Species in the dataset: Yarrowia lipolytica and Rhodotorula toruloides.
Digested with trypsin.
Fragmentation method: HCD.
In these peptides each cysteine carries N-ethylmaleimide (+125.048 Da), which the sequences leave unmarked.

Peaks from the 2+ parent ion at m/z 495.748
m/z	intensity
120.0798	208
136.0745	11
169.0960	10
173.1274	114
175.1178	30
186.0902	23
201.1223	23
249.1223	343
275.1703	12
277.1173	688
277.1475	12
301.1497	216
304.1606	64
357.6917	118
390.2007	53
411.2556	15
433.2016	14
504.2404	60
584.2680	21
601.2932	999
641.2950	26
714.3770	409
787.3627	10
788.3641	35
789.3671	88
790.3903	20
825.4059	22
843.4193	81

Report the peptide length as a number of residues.
A total of 8 residues.

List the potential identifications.
FELPAEER (confidence 99%)

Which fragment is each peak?
* 601.2932 = y5
* 277.1173 = b2
* 714.3770 = y6
* 249.1223 = a2
* 301.1497 = y5^2+
* 120.0798 = imm F
* 357.6917 = y6^2+
* 843.4193 = y7
* 304.1606 = y2
* 504.2404 = y4
* 390.2007 = b3
* 175.1178 = y1
* 825.4059 = y7-H2O
* 584.2680 = y5-NH3
* 433.2016 = y3
* 169.0960 = PA internal

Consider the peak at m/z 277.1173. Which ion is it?
Ion b2 is the peak at m/z 277.1173: the first 2 residues (FE), charge 1+.

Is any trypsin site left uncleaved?
Count: 0.